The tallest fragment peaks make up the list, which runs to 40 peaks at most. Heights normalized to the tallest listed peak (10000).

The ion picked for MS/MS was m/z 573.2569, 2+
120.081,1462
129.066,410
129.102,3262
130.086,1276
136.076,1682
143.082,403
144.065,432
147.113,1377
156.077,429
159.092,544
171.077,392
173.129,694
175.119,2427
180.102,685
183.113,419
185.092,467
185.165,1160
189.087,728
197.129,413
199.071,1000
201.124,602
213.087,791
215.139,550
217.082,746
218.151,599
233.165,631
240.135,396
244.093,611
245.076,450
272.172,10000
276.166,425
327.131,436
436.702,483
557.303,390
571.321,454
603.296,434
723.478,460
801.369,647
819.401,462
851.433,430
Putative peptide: DTQDELGDPR (confidence 0.99)
PTMs: none
Chemical formula: C45H72N14O21
Precursor error: -0.3 ppm
Matched intensity: 47%
Cleavages seen: 5 of 9
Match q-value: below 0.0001
Protein match: Alpha-2-macroglobulin receptor-associated protein (Lrpap1, P55302)
Organism: Mus musculus
Annotation: 272.172 -> y2, 175.119 -> y1, 199.071 -> b2-18, 213.087 -> int DP, 217.082 -> b2, 189.087 -> a2, 801.369 -> y7, 244.093 -> int QD, 185.092 -> int DP-28, 245.076 -> int DE, 327.131 -> b3-18, 557.303 -> y5

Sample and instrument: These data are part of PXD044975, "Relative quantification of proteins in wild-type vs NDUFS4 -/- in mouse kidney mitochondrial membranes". Sample source (organism): Mus musculus. Recorded for this sample: material: kidney mitochondrial membranes; genotype: wild type; health: healthy; time: age 4-5 weeks. The enzyme used for digestion was trypsin. Instrument and fragmentation method: Q Exactive HF, HCD.